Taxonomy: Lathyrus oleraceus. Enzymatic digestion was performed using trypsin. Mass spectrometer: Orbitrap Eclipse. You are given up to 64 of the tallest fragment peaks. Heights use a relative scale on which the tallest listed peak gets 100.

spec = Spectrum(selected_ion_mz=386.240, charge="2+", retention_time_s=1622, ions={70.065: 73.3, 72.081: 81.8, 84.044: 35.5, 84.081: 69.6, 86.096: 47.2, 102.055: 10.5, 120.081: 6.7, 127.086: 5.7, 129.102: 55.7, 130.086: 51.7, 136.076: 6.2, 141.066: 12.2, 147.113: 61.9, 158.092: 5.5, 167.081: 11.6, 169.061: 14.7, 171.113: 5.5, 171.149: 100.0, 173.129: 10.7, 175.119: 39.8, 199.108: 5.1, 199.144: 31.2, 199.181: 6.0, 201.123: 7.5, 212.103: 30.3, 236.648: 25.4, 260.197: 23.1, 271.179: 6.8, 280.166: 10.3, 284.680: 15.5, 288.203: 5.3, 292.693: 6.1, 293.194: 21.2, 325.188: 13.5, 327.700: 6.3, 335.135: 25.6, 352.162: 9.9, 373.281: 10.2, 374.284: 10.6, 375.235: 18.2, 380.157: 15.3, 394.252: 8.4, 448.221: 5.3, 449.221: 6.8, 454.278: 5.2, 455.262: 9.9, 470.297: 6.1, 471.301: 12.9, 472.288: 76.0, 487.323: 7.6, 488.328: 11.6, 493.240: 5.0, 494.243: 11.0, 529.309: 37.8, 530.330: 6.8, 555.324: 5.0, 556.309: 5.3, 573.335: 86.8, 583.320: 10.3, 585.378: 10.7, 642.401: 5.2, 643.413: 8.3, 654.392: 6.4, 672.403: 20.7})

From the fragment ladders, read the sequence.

For precursor m/z 386.240 and charge 2+: neutral mass 770.465 Da.

Beginning at water plus a proton (19.018), read the y ions from the C-terminus:
y1 175.119: +156.101 = R
y2 288.203: +113.084 = L/I
y3 375.235: +87.032 = S
y4 472.288: +97.053 = P
y5 573.335: +101.047 = T
y6 672.403: +99.068 = V
The gap from the last y ion to the whole peptide (MH+) is 99.07, which corresponds to V

Result: VVTPSLR, 770.465 Da (calculated). Note that the steps do not separate L from I.

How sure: 0.99
Ion assignments:
171.15  a2
573.34  y5
72.08  imm V
472.29  y4
70.07  imm P
86.10  imm L/I
175.12  y1
199.14  b2
236.65  y4 2+
672.40  y6
375.24  y3
173.13  int(VT-CO)
455.26  y4-NH3
201.12  int(VT)
271.18  y2-NH3
654.39  y6-H2O
327.70  y6-H2O 2+
171.11  int(TP-CO)
158.09  y1-NH3
556.31  y5-NH3
288.20  y2
454.28  y4-H2O
199.11  int(TP)
555.32  y5-H2O